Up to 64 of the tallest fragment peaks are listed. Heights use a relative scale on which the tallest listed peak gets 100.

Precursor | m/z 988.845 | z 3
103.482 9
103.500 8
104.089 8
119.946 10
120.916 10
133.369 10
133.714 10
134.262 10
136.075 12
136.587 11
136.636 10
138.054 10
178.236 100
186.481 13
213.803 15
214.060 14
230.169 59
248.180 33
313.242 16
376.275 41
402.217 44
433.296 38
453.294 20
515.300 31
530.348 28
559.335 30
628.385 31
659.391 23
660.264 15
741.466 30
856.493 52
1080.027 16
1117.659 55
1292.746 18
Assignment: (+229.16)-GDILLDENC(+57.02)C(+57.02)VESLPDK(+229.16)DGK(+229.16) - 0.99
Chemical formula: C117[13C]12H213N28[15N]3O43S2
Monoisotopic mass: 2963.5189 Da
Cleavages seen: 10 of 19
From protein: PH domain-containing protein (SWAP70, A0ABI7Y772)
Position in protein: 252-271
Species: Felis catus
Observed mass: 2963.513 Da
Order not fixed by the main ion series: G1-D2, E7-E12, S13-L14, P15-D16, K17-D18
Peak annotations:
ion	m/z
cleaved tag	230.169
y6	1117.659
b6	856.493
b2	402.217
y1	376.275
y2	433.296
b4	628.385
b3	515.300
y6²⁺	559.335
b5	741.466
y8²⁺	659.391
y4²⁺	453.294

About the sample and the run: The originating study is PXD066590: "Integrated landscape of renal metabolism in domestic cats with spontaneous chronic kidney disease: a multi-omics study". The sample was sourced from Felis catus. The study profiles metabolic reprogramming in the kidneys of domestic cats with spontaneous chronic kidney disease, comparing healthy controls, early-stage (IRIS 1/2) and late-stage (IRIS 3/4) CKD. Renal cortex and medulla proteomes were measured with TMT 6-plex multiplexing, with pooled reference channels in every set, alongside serum metabolomics and tissue RNA-seq. Conditions of this sample: material: kidney cortex. The protease used was trypsin. The instrument used was Orbitrap Fusion Lumos.